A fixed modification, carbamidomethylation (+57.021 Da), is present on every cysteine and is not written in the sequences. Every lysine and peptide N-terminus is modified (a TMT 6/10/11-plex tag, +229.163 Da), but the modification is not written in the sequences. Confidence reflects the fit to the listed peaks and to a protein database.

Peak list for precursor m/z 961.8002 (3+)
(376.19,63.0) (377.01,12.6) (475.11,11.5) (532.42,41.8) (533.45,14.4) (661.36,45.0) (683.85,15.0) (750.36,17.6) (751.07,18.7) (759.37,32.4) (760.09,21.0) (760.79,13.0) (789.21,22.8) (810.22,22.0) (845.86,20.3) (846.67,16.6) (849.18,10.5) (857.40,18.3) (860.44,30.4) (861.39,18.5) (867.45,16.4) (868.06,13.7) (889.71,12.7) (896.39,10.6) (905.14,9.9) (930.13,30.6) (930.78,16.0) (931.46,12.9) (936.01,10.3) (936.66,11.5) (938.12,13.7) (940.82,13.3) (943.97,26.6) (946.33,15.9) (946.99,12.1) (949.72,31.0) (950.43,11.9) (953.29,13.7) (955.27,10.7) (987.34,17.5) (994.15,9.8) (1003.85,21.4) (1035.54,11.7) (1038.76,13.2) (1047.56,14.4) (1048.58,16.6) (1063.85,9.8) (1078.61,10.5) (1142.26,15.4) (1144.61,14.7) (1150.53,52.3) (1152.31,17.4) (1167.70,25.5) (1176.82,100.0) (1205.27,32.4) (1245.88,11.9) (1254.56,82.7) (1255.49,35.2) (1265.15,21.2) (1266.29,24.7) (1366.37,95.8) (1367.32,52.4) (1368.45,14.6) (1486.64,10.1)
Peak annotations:
| m/z | ion |
|---|---|
| 376.19 | y1 +K |
| 475.11 | y2 +V |
| 532.42 | y3 +G |
| 661.36 | y4 +E |
| 860.44 | y6 +AQ |
| 1078.61 | y8 +SM |
| 759.37 | y12 2+ |
| 810.22 | y13 2+ +T |
| 867.45 | y14 2+ +D |
| 1150.53 | b7 |
| 1366.37 | b9 +DT |
| 845.86 | b12 2+ +PNL |
| 946.99 | b14 2+ +DS |
| 1176.82 | b18 2+ |
| 1205.27 | b19 2+ +G |
| 1254.56 | b20 2+ +V |
| 789.21 | y5 or b11 2+ |
| 1038.76 | y17 2+ or b16-H2O 2+ |
| 377.01 | y1 13C |
| 533.45 | y3 13C |
| 861.39 | y6 13C |
| 1367.32 | b9 13C |
ID: WNYDQDVDTPNLDSMAQEGVK, 0.99
Modified residues: only the fixed ones | Calculated mass: 2882.3798 Da | Cleavages seen: 11 of 20 | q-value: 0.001 | Protein: Ectonucleotide pyrophosphatase/phosphodiesterase family member 7 (Enpp7, Q3TIW9) | Position in protein: 40-60 | Precursor neutral mass: 2882.379 Da | Residues whose order the peaks leave open: W1-V7, P10-L12, A16-Q17

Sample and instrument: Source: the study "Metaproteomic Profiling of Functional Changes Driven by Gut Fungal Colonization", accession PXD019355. Sample source (organism): Mus musculus. Experimental condition: material: jejunal tissue. Protein digestion was performed with trypsin. Instrument: Orbitrap Fusion Lumos; fragmentation: CID. Fragments were measured at unit resolution, so match them within 0.5 m/z.